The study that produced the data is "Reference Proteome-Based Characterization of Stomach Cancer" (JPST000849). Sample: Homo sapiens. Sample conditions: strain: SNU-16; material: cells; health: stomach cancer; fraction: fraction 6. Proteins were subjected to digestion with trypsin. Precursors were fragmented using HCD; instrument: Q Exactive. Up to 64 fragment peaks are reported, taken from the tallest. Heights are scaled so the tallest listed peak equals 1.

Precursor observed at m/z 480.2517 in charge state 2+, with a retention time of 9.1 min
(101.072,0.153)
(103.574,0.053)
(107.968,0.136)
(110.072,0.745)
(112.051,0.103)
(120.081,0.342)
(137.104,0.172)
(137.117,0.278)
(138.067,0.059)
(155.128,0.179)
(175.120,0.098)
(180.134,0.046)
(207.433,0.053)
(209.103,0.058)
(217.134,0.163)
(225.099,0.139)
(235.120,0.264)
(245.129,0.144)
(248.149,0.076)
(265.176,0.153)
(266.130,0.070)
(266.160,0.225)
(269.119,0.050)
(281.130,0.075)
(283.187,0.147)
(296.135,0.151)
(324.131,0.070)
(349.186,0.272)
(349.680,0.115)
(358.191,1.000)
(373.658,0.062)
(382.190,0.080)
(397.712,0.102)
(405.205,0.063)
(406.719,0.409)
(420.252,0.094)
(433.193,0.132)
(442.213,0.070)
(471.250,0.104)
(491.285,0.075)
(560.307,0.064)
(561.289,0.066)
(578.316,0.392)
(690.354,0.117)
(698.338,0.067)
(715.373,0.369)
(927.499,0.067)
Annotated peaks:
mz,ion
155.128,y1
283.187,y2
420.252,y3
491.285,y4
578.316,y5
715.373,y6
358.191,y6++
406.719,y7++
245.129,b2
382.190,b3
137.117,y1-H2O
265.176,y2-H2O
266.160,y2-NH3
560.307,y5-H2O
561.289,y5-NH3
698.338,y6-NH3
349.186,y6-H2O++
349.680,y6-NH3++
397.712,y7-H2O++
217.134,a2
471.250,precursor-H2O++
209.103,int. AH
225.099,int. HS
235.120,int. PH
296.135,int. HSA
101.072,imm(Q)
110.072,imm(H)
120.081,imm(F)
Sequence: FPHSAHQK[Label:13C(6)15N(2)]
Reliability: 99%
Formula: C37[13C]6H62N12[15N]2O11
Precursor error: +2.5 ppm
Share of listed intensity explained: 80%
Bonds covered: 7 of 7
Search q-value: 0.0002
Protein match: Large ribosomal subunit protein eL14 (RPL14, P50914)
Protein positions: 64-71
Neutral mass: 958.489 Da
Order not shown by the fragments: none